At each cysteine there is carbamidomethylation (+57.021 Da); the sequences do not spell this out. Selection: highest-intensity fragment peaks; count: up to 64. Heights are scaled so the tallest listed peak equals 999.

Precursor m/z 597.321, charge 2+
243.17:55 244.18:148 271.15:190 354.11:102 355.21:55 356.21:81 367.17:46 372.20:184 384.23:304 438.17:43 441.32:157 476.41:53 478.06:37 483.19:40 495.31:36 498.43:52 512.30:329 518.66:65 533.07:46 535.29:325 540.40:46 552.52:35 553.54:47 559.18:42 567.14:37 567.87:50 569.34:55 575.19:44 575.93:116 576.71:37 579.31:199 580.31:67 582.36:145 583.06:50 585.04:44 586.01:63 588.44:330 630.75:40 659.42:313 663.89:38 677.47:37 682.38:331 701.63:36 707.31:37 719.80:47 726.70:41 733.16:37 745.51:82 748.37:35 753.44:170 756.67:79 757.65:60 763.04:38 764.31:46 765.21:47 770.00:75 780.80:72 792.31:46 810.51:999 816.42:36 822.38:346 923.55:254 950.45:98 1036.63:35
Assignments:
243.17  a2
244.18  y2
271.15  b2
356.21  a3
367.17  b3-NH3
372.20  y3
384.23  b3
441.32  b4
495.31  b5-NH3
512.30  b5
535.29  y4
588.44  parent-H2O++
659.42  b6
682.38  y5
753.44  y6
810.51  y7
822.38  b7
923.55  y8
950.45  b8
1036.63  y9
Candidate: (+43.01)-NLIGAFYQPK [90%]
Mods: carbamylation on the N-terminus; Explained intensity: 65%; Cleavages seen: 8 of 9; Protein: 3-dehydroquinate synthase (aroB, P31102); Residues: 152-161; Species: Bacillus subtilis; Measured neutral mass: 1192.627 Da; Residues whose order the peaks leave open: P9-K10

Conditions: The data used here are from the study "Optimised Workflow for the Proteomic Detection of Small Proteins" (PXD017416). The origin of the sample is Bacillus subtilis subsp. subtilis str. 168. Peptides were generated by digestion with trypsin. Ion dissociation was performed by CID. MS2 resolution: low (0.5 m/z tolerance).